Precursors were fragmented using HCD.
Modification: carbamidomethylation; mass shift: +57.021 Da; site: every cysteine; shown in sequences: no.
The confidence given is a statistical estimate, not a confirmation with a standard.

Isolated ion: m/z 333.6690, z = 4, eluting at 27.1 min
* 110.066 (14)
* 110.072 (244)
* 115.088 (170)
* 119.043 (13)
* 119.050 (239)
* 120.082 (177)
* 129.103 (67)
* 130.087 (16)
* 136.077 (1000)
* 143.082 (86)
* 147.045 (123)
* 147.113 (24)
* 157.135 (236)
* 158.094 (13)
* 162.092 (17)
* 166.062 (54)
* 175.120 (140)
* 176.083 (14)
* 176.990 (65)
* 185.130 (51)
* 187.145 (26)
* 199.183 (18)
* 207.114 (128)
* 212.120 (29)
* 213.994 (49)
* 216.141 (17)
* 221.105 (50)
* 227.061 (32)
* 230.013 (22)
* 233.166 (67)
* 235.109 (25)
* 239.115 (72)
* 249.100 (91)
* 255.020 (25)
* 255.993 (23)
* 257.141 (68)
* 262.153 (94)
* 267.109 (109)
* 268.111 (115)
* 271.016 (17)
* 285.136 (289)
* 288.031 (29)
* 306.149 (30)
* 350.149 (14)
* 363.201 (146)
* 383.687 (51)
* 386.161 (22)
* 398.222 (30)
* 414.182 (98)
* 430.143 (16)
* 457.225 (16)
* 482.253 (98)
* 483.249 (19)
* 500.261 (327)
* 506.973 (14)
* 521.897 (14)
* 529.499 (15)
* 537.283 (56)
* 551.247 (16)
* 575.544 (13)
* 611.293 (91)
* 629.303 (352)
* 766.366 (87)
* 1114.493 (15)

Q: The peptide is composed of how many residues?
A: Number of residues: 11.

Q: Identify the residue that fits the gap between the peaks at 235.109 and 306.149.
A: The spacing comes out at 71.040. That corresponds to alanine (A), residue mass 71.037.

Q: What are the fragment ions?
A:
m/z 175.120: y1 +R
m/z 262.153: y2 +S
m/z 363.201: y3 +T
m/z 500.261: y4 +H
m/z 629.303: y5 +E
m/z 766.366: y6 +H
m/z 383.687: y6++
m/z 457.225: y7++ +F
m/z 235.109: b2 +YA
m/z 306.149: b3 +A
m/z 158.094: y1-NH3
m/z 482.253: y4-H2O
m/z 611.293: y5-H2O
m/z 207.114: a2
m/z 115.088: int(AA-CO)
m/z 143.082: int(AA)
m/z 157.135: int(AI-CO)
m/z 185.130: int(AI)
m/z 221.105: int(HT-H2O)
m/z 239.115: int(HT)
m/z 249.100: int(HE-H2O)
m/z 257.141: int(FH-CO)
m/z 267.109: int(HE)
m/z 285.136: int(FH)
m/z 398.222: int(IFH)
m/z 414.182: int(FHE)
m/z 110.072: imm(H)
m/z 120.082: imm(F)
m/z 136.077: imm(Y)

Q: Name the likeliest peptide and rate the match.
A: YAAIFHEHTSR
ID confidence: almost certain, 99%

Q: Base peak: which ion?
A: The peak at m/z 136.077 belongs to imm(Y), i.e. the immonium ion of tyrosine.

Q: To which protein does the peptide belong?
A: Catenin alpha-3 (CTNNA3, Q9UI47), residues 414 to 424.